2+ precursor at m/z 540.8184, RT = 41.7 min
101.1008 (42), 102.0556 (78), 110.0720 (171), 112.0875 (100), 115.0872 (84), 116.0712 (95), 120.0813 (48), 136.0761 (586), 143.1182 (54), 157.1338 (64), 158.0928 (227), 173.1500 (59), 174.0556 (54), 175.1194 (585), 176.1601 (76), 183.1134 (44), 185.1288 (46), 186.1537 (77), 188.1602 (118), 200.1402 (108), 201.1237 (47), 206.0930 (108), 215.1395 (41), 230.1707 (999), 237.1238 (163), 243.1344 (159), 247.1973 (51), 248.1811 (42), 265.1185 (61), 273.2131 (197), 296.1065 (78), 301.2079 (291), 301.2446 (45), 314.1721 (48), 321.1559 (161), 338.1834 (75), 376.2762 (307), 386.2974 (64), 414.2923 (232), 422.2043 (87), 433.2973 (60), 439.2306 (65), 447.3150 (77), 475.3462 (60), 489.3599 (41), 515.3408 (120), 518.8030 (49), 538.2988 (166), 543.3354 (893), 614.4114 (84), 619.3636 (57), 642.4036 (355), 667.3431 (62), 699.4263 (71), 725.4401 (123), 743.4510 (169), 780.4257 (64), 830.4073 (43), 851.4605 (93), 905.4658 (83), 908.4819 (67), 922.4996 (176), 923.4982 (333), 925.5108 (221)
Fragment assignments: 175.1194 -> y1; 338.1834 -> y2; 538.2988 -> y4; 667.3431 -> y5; 780.4257 -> y6; 301.2079 -> b1; 414.2923 -> b2; 543.3354 -> b3; 743.4510 -> b5; 158.0928 -> y1-NH3; 321.1559 -> y2-NH3; 725.4401 -> b5-H2O; 273.2131 -> a1; 386.2974 -> a2; 515.3408 -> a3; 183.1134 -> SL-H2O internal; 201.1237 -> SL internal; 215.1395 -> LE-CO internal; 243.1344 -> LE internal; 102.0556 -> Imm-E; 112.0875 -> Imm-R-NH3; 136.0761 -> Imm-Y; 230.1707 -> cleaved tag
Candidates:
1. [TMT6plex]-ALESLYR: probable
Modifications: a TMT 6/10/11-plex tag on the N-terminus | Calculated mass: 1079.6178 Da | Mass error: +4.1 ppm | Backbone bonds with an ion: 5 of 6

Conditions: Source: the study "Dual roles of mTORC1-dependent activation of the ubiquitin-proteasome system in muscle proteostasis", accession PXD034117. Origin (species): Mus musculus. Sample details: material: skeletal muscle. Cleavage enzyme: trypsin. Note that the instrument was Q Exactive HF.